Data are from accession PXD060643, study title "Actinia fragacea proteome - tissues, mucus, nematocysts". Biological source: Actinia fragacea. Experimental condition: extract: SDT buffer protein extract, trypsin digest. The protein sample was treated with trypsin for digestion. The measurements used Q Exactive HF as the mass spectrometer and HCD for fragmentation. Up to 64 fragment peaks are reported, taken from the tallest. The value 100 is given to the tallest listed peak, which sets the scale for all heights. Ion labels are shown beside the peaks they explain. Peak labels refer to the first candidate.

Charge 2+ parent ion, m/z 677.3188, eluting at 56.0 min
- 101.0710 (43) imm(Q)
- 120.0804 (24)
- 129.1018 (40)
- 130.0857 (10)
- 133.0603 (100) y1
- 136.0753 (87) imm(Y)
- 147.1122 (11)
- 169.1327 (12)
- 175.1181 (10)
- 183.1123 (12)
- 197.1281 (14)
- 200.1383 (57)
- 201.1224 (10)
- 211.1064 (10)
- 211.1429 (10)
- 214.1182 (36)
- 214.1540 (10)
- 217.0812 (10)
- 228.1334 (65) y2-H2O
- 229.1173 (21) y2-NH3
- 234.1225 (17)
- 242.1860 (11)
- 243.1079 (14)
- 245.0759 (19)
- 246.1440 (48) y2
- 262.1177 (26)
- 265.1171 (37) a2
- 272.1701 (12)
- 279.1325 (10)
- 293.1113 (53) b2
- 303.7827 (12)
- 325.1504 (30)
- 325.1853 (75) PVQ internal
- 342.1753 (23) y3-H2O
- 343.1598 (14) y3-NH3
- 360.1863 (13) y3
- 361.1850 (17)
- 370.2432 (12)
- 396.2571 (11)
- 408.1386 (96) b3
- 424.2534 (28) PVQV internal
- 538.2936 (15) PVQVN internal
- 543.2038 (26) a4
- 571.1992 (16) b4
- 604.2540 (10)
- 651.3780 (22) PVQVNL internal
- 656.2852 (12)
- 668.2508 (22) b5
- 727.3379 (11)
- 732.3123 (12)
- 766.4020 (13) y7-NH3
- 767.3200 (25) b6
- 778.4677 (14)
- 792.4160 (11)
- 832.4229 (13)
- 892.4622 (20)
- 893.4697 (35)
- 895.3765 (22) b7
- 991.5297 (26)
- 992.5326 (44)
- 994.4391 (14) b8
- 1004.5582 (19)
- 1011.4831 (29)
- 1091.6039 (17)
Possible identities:
1. YEDYPVQVNLN, probability 99%
PTMs: none
Explained intensity: 54%
Backbone bonds with an ion: 9 of 10
Source protein: ZP domain-containing protein-like (LOC116286477, A0A6P8H8V9)
Observed mass: 1352.623 Da
Termini: one end was not made by the enzyme
Residues whose order the peaks leave open: Y1-E2